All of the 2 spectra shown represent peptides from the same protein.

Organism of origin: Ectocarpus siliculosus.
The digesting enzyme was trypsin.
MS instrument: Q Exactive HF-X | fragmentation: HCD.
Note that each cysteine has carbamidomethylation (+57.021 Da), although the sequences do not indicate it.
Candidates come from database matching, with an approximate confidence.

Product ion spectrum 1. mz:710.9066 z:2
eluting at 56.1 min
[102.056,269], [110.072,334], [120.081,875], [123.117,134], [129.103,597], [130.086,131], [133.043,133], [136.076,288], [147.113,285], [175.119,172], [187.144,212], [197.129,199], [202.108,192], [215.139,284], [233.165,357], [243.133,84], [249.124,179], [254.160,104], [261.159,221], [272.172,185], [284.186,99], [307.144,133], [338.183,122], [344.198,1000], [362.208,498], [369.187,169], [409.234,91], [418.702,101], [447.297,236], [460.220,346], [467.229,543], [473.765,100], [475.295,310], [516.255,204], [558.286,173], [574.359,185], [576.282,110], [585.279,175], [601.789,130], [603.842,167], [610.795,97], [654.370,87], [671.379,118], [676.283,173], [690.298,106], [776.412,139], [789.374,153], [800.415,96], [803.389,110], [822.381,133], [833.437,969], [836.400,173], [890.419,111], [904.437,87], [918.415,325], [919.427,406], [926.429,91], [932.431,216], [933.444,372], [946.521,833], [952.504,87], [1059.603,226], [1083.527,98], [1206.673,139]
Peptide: LTFIIGSDGKIEK
Probability: 0.99
Peak labels:
147.113,y1
574.359,y5
776.412,y7
833.437,y8
946.521,y9
473.765,y9++
1059.603,y10
1206.673,y11
603.842,y11++
654.370,y12++
215.139,b2
362.208,b3
475.295,b4
129.103,y1-H2O
130.086,y1-NH3
671.379,y6-H2O
197.129,b2-H2O
344.198,b3-H2O
187.144,a2
447.297,a4
233.165,int FI-CO
243.133,int IE
249.124,int TF
261.159,int FI
102.056,immonium E
120.081,immonium F

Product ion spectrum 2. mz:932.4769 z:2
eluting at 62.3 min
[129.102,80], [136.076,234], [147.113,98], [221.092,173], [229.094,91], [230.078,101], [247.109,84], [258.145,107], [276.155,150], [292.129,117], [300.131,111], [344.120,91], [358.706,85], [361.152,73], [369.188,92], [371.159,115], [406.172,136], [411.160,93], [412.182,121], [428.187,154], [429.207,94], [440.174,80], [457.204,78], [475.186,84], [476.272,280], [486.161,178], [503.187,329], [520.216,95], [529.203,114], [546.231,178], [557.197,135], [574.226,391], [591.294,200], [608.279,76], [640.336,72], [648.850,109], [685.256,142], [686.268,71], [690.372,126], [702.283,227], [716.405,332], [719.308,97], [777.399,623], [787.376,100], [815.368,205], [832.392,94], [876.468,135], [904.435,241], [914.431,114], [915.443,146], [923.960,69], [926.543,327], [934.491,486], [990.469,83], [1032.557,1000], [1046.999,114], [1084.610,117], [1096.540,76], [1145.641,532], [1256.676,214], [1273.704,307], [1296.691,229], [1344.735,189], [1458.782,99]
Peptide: YGANNAQIVGVSVDSIEK
Probability: 0.99
Peak labels:
147.113,y1
276.155,y2
476.272,y4
591.294,y5
690.372,y6
777.399,y7
876.468,y8
1032.557,y10
1145.641,y11
1273.704,y12
1344.735,y13
1458.782,y14
221.092,b2
292.129,b3
406.172,b4
520.216,b5
719.308,b7
832.392,b8
129.102,y1-H2O
258.145,y2-H2O
1256.676,y12-NH3
503.187,b5-NH3
574.226,b6-NH3
702.283,b7-NH3
815.368,b8-NH3
914.431,b9-NH3
923.960,precursor-NH3++
229.094,int NN
300.131,int ANN
428.187,int NNAQ
136.076,immonium Y

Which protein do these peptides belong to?
thioredoxin-dependent peroxiredoxin (Esi_0015_0018, D8LFG4).

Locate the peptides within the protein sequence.
YGANNAQIVGVSVDSIEK (124-141), LTFIIGSDGKIEK (183-195).

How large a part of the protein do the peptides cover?
They cover 31 of 218 residues (14%).